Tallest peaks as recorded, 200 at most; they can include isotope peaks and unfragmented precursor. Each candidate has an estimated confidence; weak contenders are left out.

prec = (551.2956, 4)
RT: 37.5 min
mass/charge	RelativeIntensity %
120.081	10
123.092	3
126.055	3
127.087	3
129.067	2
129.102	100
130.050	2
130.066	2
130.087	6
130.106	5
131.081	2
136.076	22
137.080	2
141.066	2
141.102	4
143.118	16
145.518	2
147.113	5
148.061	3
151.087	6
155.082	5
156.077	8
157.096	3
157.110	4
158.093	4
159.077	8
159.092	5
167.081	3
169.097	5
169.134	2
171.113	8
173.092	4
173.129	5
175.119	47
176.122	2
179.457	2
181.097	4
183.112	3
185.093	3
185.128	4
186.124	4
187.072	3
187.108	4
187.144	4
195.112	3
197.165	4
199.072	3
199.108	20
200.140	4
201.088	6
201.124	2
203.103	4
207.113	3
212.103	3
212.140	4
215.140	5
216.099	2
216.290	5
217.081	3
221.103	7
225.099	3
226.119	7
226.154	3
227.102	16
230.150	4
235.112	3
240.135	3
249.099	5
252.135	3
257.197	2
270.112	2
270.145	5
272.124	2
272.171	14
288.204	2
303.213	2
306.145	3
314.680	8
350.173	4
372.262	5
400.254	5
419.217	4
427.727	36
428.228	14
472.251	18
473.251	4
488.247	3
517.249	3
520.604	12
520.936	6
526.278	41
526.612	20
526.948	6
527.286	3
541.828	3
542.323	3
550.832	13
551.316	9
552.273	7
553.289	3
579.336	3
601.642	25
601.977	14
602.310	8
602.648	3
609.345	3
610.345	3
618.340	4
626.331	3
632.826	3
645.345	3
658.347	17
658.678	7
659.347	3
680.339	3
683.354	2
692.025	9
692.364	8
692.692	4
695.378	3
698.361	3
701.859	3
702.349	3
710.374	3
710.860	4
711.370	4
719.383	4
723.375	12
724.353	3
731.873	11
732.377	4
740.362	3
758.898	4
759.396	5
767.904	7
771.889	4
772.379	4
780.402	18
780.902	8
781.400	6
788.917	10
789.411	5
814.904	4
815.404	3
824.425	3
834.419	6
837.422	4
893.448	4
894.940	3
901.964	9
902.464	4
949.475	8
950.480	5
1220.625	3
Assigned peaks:
- y1-H2O, 157.110
- y1-NH3, 158.093
- y1, 175.119
- y1 isotope, 176.122
- b2-H2O, 212.140
- b2, 230.150
- b3-NH3, 270.145
- int. AAE, 272.124
- y5++, 314.680
- a4, 372.262
- b4, 400.254
- y7-NH3++, 419.217
- y7++, 427.727
- int. RAAE, 428.228
- y4, 472.251
- y4 isotope, 473.251
- y14+++, 526.278
- y14+++ isotope, 526.612
- y14+++ 2nd isotope, 526.948
- y14+++ 3rd isotope, 527.286
- y16+++, 601.642
- y16+++ isotope, 601.977
- y16+++ 2nd isotope, 602.310
- y16+++ 3rd isotope, 602.648
- b12++, 610.345
- y11-NH3++, 632.826
- y18+++, 658.347
- y18+++ isotope, 658.678
- int. PERPAE, 680.339
- y19+++, 692.025
- y19+++ isotope, 692.364
- y19+++ 2nd isotope, 692.692
- y13-NH3++, 731.873
- y13-NH3++ isotope, 732.377
- y6-NH3, 740.362
- y14-NH3++, 780.402
- y14-NH3++ isotope, 780.902
- y14-NH3++ 2nd isotope, 781.400
- y14++, 788.917
- y7-NH3, 837.422
- y16-NH3++, 893.448
- y16++, 901.964
- y16++ isotope, 902.464
Proposed sequence: KTGLPEPPTRAAEPERPAER (strong)
Formula: C94H156N30O31 | Calculated mass: 2201.1553 Da | Mass error: -0.9 ppm | Matched intensity: 40% | Cleavages seen: 9 of 19 | Source protein: Eukaryotic translation initiation factor 3 subunit A (TIF32, A0AAN4TEY9) | Location: 905-924 | Measured neutral mass: 2201.153 Da | Residues the ladder does not order: G3-L4, P5-E6, P7-A12, P14-E15, P17-E19

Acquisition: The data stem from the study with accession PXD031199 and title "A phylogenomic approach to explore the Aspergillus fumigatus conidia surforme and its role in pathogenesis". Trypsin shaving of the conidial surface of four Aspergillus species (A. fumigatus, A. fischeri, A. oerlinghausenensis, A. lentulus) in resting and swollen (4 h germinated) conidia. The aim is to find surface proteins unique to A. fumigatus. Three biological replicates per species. Recorded for this sample: material: conidial surface peptides (trypsin shaving); medium: potato dextrose agar. The protein sample was treated with trypsin for digestion. Measured on Q Exactive HF.